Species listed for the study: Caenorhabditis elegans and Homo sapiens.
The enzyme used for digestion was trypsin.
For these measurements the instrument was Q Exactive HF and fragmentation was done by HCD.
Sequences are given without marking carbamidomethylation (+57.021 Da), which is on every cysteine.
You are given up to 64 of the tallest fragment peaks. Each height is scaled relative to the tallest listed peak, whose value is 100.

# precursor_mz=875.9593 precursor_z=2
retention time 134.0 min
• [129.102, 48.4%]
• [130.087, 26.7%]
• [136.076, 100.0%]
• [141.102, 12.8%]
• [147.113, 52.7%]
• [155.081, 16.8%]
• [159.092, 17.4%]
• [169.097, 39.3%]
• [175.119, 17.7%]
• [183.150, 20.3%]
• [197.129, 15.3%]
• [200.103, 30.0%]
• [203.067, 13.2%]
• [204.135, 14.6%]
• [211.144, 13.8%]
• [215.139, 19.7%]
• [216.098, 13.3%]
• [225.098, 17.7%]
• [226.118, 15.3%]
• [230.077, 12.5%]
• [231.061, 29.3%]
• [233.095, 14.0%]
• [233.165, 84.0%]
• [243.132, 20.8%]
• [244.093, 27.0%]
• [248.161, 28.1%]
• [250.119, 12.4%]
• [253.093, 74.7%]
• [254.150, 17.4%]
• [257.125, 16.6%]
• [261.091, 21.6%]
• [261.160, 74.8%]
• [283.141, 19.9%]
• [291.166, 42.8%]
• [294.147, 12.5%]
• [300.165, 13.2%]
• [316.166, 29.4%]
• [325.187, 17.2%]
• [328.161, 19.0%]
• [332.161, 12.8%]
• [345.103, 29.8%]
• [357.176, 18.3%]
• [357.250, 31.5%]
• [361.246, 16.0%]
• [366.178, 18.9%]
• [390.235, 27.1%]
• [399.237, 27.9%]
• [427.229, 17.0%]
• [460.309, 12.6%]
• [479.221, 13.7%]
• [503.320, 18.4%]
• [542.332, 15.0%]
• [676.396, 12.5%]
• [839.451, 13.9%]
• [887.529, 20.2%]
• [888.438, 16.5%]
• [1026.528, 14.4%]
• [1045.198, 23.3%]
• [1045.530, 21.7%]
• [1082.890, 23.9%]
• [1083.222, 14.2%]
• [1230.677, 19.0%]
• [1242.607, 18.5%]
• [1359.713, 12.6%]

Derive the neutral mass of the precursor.
1749.904 Da, which is the difference m/z − 1.00728 multiplied by 2.

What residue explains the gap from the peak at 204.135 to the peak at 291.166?
The gap equals 87.031 and corresponds to serine (S), which has a residue mass of 87.032.

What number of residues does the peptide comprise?
A total of 17 residues.

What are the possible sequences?
  FIMESGAQGVEVIVSGK (almost certain, 99%)

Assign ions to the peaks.
129.102: y1-H2O
130.087: y1-NH3
147.113: y1
204.135: y2
216.098: internal-SGA
233.165: a2
257.125: internal-GAQ
261.160: b2
291.166: y3
390.235: y4
503.320: y5
887.529: y9
1230.677: y13
1359.713: y14

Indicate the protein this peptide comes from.
Small ribosomal subunit protein uS3 (rps-3, P48152, Caenorhabditis elegans), residues 127 to 143.